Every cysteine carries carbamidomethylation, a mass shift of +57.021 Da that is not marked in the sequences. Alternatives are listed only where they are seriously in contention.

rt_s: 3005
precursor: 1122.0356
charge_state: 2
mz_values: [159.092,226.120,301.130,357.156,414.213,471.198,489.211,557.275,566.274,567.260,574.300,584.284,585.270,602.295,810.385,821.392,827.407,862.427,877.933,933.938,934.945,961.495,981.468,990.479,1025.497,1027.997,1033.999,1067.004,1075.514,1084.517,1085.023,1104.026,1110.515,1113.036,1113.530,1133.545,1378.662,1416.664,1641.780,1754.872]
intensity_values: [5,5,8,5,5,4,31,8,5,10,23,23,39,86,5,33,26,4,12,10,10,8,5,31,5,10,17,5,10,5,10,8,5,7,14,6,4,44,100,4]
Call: TSWNIPQPGEGDVREEALSTG
Est. probability: 0.99
Mods: none | Matched intensity: 91% | Bonds covered: 11 of 20 | Protein: 5-formyltetrahydrofolate cyclo-ligase (MTHFS, P49914) | Protein's organism: Homo sapiens | Residues whose order the peaks leave open: T1-S2, W3-N4, P6-Q7, P8-E10, G11-D12, R14-A17
Ions assigned:
159.092: imm(W)
226.120: internal PQ
301.130: internal WN
357.156: b3-H2O+
414.213: internal WNI
471.198: b4-H2O+
489.211: b4+
574.300: a5+
584.284: b5-H2O+
585.270: b5-NH3+
602.295: b5+
810.385: b7-NH3+
821.392: y16++
827.407: b7+
862.427: y8+
877.933: y17++
933.938: b17++
961.495: y9+
990.479: b18++
1027.997: y19++
1033.999: b19++
1075.514: b20-H2O++
1084.517: b20++
1085.023: b20++ isotope
1110.515: b10+
1113.036: precursor-H2O++
1113.530: precursor-NH3++
1133.545: y11+
1416.664: y14+
1641.780: y16+
1754.872: y17+

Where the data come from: Sample organism: Homo sapiens. Ion dissociation was performed by HCD.